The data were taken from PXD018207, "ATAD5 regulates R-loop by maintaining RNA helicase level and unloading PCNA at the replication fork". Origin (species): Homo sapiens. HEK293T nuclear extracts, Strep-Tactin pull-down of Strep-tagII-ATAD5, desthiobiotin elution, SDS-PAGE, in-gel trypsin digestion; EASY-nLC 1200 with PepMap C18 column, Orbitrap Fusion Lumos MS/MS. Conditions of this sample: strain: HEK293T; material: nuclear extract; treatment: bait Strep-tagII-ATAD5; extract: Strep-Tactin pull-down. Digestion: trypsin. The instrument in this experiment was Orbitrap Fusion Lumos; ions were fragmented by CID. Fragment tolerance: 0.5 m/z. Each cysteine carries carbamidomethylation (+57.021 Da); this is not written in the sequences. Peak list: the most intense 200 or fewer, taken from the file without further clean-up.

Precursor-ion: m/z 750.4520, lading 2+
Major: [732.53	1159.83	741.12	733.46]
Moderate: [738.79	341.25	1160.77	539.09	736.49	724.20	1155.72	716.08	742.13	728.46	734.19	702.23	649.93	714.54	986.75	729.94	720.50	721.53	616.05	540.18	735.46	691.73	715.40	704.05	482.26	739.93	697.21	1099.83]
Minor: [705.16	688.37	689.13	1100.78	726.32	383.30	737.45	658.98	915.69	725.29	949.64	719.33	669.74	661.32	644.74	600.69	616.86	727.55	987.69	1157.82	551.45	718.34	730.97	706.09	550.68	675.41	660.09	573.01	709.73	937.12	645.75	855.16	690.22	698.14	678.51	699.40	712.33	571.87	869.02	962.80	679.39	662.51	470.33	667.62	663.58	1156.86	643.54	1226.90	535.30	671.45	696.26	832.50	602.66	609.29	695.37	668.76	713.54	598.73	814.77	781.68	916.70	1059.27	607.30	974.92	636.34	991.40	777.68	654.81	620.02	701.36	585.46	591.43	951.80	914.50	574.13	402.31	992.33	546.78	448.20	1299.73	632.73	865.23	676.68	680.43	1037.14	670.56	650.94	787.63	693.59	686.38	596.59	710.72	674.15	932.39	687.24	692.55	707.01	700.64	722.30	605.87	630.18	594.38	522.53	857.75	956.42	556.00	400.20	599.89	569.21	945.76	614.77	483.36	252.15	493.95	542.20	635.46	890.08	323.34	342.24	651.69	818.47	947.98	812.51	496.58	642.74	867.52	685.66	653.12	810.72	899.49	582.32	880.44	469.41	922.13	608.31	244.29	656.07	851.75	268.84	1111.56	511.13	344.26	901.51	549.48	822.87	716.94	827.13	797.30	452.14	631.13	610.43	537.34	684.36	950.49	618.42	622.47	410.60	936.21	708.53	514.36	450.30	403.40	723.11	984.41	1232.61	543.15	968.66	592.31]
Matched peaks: 244.29 y2+, 341.25 y3+, 551.45 y5+, 688.37 y6+, 787.63 y7+, 915.69 y8+, 986.75 y9+, 1099.83 y10+, 514.36 b5+, 585.46 b6+, 812.51 b8+, 949.64 b9+, 1159.83 b11+, 383.30 b4-H2O+, 741.12 precursor-H2O++, 916.70 y8+ 13C, 950.49 b9+ 13C, 987.69 y9+ 13C, 1160.77 b11+ 13C
Potential peptides: {"TVTVLAQVHPIPPK": "secure, 99%"}
Modifications: none | Calculated monoisotopic mass: 1498.8871 Da | Cleavages seen: 8 of 13 | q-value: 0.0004